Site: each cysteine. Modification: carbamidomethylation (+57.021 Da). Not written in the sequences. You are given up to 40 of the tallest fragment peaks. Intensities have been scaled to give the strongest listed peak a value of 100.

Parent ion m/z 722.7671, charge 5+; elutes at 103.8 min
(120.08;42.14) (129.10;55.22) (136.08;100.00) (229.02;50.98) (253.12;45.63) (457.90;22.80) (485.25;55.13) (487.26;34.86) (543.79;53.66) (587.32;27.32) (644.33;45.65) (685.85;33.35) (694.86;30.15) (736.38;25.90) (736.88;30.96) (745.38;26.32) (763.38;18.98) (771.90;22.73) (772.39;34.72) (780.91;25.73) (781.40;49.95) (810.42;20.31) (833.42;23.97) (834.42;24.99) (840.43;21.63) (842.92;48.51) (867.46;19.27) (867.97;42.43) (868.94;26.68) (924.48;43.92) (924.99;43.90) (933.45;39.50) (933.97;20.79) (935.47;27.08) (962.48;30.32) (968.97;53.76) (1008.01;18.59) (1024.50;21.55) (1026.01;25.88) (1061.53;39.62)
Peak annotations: immonium F 120.08, immonium Y 136.08, y2 253.12, b8^2 487.26, b9^2 543.79, b10^2 587.32, b11^2 644.33, b12-H2O^2 685.85, b12^2 694.86, b13-H2O^2 736.38, b13-NH3^2 736.88, b13^2 745.38, b14-H2O^2 771.90, b14-NH3^2 772.39, b14^2 780.91, y13^2 833.42, y14^2 868.94, y15^2 933.45, y16^2 968.97, y8 1024.50
Suggested sequence: KVQRAVCMLSNTTAIAEAWARLDHKFDLMYA (0.90)
Modifications: only the fixed ones
Monoisotopic mass: 3608.8054 Da
Share of listed intensity explained: 52%
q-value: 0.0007
Observed mass: 3608.799 Da
Stretches of unproven order: K1-M8, W19-D23, H24-M29, Y30-A31

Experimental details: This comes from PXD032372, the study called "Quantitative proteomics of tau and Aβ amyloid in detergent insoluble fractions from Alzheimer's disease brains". Taxon: Homo sapiens. Sample details: material: frontal cortex; clinical group: Alzheimer's disease. Digestion protease: Lys-N. Mass spectrometer Orbitrap Eclipse, fragmentation HCD.